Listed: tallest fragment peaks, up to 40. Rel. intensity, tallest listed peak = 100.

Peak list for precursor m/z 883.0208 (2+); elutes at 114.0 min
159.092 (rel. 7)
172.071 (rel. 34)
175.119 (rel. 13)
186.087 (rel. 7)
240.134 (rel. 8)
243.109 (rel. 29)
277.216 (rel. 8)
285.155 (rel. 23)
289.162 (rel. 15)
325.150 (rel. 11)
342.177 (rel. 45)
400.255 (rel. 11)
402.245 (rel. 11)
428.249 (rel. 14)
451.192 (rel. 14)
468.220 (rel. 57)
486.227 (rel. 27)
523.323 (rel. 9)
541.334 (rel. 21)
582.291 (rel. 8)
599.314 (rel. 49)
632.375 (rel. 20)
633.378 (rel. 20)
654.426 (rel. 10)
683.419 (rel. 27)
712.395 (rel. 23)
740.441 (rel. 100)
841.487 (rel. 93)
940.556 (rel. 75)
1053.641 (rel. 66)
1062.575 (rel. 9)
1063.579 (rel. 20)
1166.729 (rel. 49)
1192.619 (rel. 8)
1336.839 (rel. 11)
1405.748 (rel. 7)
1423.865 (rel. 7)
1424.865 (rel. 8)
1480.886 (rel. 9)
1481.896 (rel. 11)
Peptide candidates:
- [Carbamyl]-QLGSGLLLVTGPLALNR [0.90]
Modifications: carbamylation on the N-terminus
Molecular formula: C78H137N23O23
Theoretical neutral mass: 1764.0258 Da
Precursor error: +0.7 ppm
Bonds covered: 14 of 16
Assigned peaks:
mz,ion
175.119,y1+ +R
289.162,y2+ +N
402.245,y3+ +L
683.419,y6+ +PLA
740.441,y7+ +G
841.487,y8+ +T
940.556,y9+ +V
1053.641,y10+ +L
1166.729,y11+ +L
1336.839,y13+ +GL
1423.865,y14+ +S
1480.886,y15+ +G
172.071,b1+ +[Carbamyl]-Q
285.155,b2+ +L
342.177,b3+ +G
486.227,b5+ +SG
599.314,b6+ +L
712.395,b7+ +L
325.150,b3-NH3+
468.220,b5-H2O+
582.291,b6-NH3+
1424.865,y14+ M+1
1481.896,y15+ M+1

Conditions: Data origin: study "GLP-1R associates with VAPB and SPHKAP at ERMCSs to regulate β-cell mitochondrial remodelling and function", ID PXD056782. Species of origin: Rattus norvegicus. Recorded for this sample: material: beta cell line (insulinoma cells); extract: anti-FLAG co-immunoprecipitate, on-bead tryptic digest. Protease: trypsin. Acquired on Q Exactive with HCD.